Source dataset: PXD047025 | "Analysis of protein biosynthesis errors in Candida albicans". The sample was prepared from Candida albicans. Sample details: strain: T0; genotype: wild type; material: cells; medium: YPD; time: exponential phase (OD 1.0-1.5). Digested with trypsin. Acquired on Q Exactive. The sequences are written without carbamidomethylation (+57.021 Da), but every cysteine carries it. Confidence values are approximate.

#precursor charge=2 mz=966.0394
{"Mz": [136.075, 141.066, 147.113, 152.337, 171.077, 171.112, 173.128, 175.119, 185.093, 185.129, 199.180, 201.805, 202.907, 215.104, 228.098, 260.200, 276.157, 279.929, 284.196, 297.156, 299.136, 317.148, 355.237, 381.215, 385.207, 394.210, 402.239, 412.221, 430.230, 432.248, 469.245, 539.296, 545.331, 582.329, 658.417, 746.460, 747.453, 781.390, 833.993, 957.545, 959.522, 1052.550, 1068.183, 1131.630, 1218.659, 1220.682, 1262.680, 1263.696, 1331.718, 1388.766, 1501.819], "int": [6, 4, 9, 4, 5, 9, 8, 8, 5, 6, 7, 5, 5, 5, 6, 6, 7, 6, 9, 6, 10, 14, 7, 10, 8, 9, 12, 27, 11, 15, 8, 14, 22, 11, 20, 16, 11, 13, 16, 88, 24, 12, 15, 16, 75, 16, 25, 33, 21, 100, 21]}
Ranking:
- LGSTAIGISTSEGVILGVEK: very strong
Molecular formula: C84H147N21O30 | Calculated mass: 1930.0623 Da | Bond coverage: 10 of 19 | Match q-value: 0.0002 | Species: Candida albicans | Precursor neutral mass: 1930.064 Da | Residues whose order the peaks leave open: L1-G2, S3-A5, G7-I8, T10-V14, G17-V18
Peak annotations: y1 = 147.113 | b2 = 171.112 | int(AI) = 185.129 | y2 = 276.157 | int(IGI) = 284.196 | int(GSTA) = 317.148 | int(AIGI) = 355.237 | b5-H2O = 412.221 | b5 = 430.230 | y4 = 432.248 | y5 = 545.331 | b7-H2O = 582.329 | y6 = 658.417 | y11 = 1131.630 | y12 = 1218.659 | y14 = 1388.766